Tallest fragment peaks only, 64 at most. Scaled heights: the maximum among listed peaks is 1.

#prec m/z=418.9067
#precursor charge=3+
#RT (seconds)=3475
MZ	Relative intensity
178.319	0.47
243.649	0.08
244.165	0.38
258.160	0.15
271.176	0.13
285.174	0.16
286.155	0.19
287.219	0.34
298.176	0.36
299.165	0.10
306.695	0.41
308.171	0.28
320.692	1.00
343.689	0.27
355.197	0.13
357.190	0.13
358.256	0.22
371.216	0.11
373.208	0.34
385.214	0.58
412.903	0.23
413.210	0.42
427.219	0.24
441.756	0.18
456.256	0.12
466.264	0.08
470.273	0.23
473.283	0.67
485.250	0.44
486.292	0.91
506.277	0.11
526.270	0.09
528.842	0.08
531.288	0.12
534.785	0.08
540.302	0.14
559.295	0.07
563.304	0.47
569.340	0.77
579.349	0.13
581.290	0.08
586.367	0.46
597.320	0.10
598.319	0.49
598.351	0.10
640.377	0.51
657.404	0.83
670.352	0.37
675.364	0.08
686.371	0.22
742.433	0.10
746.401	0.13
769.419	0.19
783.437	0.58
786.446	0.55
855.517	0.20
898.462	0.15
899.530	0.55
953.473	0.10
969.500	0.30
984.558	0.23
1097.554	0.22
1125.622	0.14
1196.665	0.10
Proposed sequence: LRADLAELEPK - secure, 99%
Elemental formula: C55H95N15O18 | Matched intensity: 72% | Bonds covered: 10 of 10 | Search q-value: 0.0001 | Precursor neutral mass: 1253.698 Da
Fragment matches: y4^2 at 243.649, y2 at 244.165, b5^2 at 285.174, c2 at 287.219, y5-18^2 at 299.165, y5^2 at 308.171, b6^2 at 320.692, y6^2 at 343.689, y3-18 at 355.197, z3 at 357.190, c3 at 358.256, y3 at 373.208, b7^2 at 385.214, parent-18^3 at 412.903, b8^2 at 441.756, b4 at 456.256, z4 at 470.273, c4 at 473.283, z9^2 at 485.250, y4 at 486.292, b9^2 at 506.277, z10^2 at 563.304, b5 at 569.340, c5 at 586.367, y5-18 at 597.320, b6 at 640.377, c6 at 657.404, z6 at 670.352, y6 at 686.371, b7 at 769.419, z7 at 783.437, c7 at 786.446, z8 at 898.462, c8 at 899.530, z9 at 969.500, c10 at 1125.622

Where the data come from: The sample: organism: Homo sapiens; method: Orbitrap Fusion Lumos, trypsin digest, EThcD. The enzyme used for digestion was trypsin. Fragmented by EThcD.